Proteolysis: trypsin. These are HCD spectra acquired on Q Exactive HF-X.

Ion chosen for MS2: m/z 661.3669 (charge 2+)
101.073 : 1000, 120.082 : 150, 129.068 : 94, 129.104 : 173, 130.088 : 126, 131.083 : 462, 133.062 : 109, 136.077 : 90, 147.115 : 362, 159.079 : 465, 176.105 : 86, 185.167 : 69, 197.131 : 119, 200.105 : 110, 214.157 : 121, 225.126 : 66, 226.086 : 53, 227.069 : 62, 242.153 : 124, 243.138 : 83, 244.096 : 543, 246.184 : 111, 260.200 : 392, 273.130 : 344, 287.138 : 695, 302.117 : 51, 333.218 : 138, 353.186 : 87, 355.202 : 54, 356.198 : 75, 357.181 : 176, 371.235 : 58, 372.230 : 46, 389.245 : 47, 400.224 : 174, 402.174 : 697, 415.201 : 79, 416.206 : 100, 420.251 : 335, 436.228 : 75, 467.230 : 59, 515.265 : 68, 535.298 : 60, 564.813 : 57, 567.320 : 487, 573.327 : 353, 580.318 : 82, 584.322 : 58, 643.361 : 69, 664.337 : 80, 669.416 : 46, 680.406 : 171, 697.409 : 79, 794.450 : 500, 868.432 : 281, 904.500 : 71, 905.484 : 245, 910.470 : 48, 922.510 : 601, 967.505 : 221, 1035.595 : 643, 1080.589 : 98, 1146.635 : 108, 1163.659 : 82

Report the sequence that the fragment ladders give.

At charge 2+, a precursor m/z of 661.3669 gives a neutral mass of 1320.719 Da.

We read the y series from the C-terminus, starting from water plus a proton (19.018):
y1 147.115: +128.097 = K
y2 246.184: +99.069 = V
y3 333.218: +87.034 = S
y4 420.251: +87.033 = S
y5 567.320: +147.069 = F
y6 680.406: +113.086 = L/I
y7 794.450: +114.044 = N
y8 922.510: +128.060 = Q
y9 1035.595: +113.085 = L/I
y10 1163.659: +128.064 = Q
From the last y ion up to MH+: 158.07 = possibly A + S, or G + T (order not shown)

b series from the N-terminal end, starting value H+ (1.007):
b2 159.079: +158.072 = possibly A + S, or G + T (order not shown)
b3 287.138: +128.059 = Q
b4 400.224: +113.086 = L/I

The steps fix [158.072]QLQNLFSSVK, where a mass stands for residues that they leave open. L = Leu or Ile.

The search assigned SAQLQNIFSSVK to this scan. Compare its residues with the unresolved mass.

Gap 158.072 -> SA (158.069)
Whole peptide: calculated 1320.704 Da, measured 1320.719.

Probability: 99%
Ion assignments: {"Q immonium": 101.073, "b3": 287.138, "y9": 1035.595, "y8": 922.510, "y7": 794.450, "y5": 567.320, "b2": 159.079, "a2": 131.083, "y1": 147.115, "y10-H2O++": 573.327, "y4": 420.251, "y8-NH3": 905.484, "b4": 400.224, "y1-H2O": 129.104, "y6": 680.406, "F immonium": 120.082, "y3": 333.218, "y1-NH3": 130.088, "internal QL": 242.153, "internal QL-CO": 214.157, "y2": 246.184, "internal AQ": 200.105, "y10-NH3": 1146.635, "y10": 1163.659, "internal LQN": 356.198, "y8-H2O": 904.500, "a4": 372.230}
Probably co-isolated: DQIVGFEVSMAK/2 at m/z 662.34, with b2 244.096, b3 357.181, y4 436.228, y5 535.298, y6 664.337, y8 868.432, y9 967.505, y10 1080.589